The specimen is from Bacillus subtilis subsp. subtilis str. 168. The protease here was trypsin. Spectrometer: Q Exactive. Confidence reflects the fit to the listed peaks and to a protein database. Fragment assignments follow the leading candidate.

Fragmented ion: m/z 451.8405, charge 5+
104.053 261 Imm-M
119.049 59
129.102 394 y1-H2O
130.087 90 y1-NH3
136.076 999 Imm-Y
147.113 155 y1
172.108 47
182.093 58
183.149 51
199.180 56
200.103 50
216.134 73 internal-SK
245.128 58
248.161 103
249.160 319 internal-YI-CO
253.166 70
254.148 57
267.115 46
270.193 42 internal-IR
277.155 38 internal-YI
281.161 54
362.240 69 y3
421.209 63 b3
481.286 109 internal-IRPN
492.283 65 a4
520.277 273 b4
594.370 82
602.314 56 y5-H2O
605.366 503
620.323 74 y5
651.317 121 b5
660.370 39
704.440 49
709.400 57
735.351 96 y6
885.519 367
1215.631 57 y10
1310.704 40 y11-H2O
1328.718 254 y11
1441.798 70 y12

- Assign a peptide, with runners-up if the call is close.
  KYEVMYIIRPNIDEESKK
Probability: 0.99